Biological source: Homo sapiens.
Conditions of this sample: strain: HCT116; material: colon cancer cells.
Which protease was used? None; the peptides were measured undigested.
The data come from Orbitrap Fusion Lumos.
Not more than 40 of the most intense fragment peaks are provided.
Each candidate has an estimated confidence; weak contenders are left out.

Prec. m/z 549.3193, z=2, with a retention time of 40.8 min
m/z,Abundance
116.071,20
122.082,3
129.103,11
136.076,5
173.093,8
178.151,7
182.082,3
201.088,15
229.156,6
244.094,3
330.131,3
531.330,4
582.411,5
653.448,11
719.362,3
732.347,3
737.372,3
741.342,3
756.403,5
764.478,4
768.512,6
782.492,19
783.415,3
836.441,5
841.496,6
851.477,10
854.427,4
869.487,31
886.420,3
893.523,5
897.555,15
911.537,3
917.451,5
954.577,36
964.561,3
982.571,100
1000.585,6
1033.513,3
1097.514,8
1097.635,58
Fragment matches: 982.571 -> b9; 1097.635 -> parent; 954.577 -> a9; 869.487 -> b8; 116.071 -> y1; 897.555 -> y8; 201.088 -> b2; 851.477 -> b8-H2O; 173.093 -> a2; 229.156 -> y2; 768.512 -> y7; 841.496 -> a8; 756.403 -> b7; 330.131 -> b3; 964.561 -> b9-H2O
Best candidate: AEEAARKLLP, probability 99%
Elemental formula: C48H84N14O15
Intensity explained: 71%
Cleavages seen: 5 of 9
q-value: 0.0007
Source protein: ER degradation-enhancing alpha-mannosidase-like protein 2 (EDEM2, Q9BV94)
Neutral mass: 1096.624 Da
Residues whose order the peaks leave open: A1-E2, A4-K7